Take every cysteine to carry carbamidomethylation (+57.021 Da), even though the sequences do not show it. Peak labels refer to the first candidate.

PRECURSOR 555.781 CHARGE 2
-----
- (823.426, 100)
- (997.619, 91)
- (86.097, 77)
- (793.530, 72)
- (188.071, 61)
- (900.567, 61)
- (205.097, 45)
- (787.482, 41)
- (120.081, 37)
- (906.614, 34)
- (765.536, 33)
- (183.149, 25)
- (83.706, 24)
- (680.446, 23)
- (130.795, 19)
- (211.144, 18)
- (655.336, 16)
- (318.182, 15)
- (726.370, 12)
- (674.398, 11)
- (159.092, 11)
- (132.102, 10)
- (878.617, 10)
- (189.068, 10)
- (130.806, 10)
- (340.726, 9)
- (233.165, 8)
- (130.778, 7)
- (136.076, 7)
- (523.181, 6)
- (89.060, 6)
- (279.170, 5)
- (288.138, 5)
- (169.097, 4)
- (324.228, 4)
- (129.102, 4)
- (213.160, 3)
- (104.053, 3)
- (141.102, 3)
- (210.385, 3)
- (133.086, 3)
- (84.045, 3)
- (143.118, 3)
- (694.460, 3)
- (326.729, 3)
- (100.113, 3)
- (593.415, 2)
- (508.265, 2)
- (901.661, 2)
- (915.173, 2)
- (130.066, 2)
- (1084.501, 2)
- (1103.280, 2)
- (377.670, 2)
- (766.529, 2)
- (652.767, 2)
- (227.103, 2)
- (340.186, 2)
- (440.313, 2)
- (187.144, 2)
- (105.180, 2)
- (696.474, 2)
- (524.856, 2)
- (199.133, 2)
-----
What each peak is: 104.053 (immonium M); 120.081 (immonium F); 159.092 (immonium W); 189.068 (b2); 205.097 (y1); 288.138 (b3); 508.265 (y3); 655.336 (y4); 726.370 (y5); 823.426 (y6)
Putative peptide: MGVPAFFRW [firm]
Mods: none
Molecular formula: C55H75N13O10S
Calculated monoisotopic mass: 1109.5481 Da
Cleavages seen: 6 of 8
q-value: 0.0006
Observed mass: 1109.547 Da
Order not shown by the fragments: M1-G2, F7-R8
Likely co-fragmented peptide: LPLLRTVLW/2 at m/z 555.86, with 211.144 (b2); 318.182 (y2); 324.228 (b3); 593.415 (b5); 674.398 (y5); 694.460 (b6); 787.482 (y6); 793.530 (b7); 900.567 (y7); 906.614 (b8); 997.619 (y8)

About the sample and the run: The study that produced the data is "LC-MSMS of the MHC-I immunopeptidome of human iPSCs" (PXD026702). The material is from Homo sapiens. Experimental condition: strain: Fibro-iPSC; material: cells; treatment: interferon gamma; dose: 40 ng/mL; time: 72 hours; extract: MHC class I immunoprecipitation (W6/32). Sample preparation did not include digestion with a protease. Which instrument? Q Exactive HF.